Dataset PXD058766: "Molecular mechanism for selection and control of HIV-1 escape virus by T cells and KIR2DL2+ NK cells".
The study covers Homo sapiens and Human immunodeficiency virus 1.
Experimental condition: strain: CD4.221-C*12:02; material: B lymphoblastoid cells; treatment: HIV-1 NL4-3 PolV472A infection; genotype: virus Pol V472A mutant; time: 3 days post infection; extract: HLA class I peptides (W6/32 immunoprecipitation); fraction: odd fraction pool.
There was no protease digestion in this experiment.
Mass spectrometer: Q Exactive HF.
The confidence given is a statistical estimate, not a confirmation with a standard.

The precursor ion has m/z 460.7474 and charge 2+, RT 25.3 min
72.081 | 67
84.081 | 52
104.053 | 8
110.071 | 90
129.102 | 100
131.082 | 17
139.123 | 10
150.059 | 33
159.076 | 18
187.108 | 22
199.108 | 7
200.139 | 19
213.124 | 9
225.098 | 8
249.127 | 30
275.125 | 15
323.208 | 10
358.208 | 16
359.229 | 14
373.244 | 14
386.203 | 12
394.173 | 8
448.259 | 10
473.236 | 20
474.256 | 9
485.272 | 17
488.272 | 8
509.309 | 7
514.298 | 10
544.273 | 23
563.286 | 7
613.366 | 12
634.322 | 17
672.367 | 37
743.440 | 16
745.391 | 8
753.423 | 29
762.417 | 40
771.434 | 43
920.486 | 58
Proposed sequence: SAKADAKVM - firm
PTMs: none; Formula: C38H69N11O13S; Calculated mass: 919.4797 Da; Mass error: +0.6 ppm; Bonds covered: 7 of 8; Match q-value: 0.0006
Interpreted peaks: imm(V) (72.081), parent (920.486), imm(K-17) (84.081), b8 (771.434), y7 (762.417), b7 (672.367), y1 (150.059), y2 (249.127), b8-18 (753.423), b6 (544.273), b5 (473.236), AK internal (200.139), b2 (159.076), a2 (131.082), y6 (634.322), a8 (743.440), b4 (358.208), AKAD internal (386.203), y4 (448.259), y7-17 (745.391), imm(M) (104.053), y5 (563.286)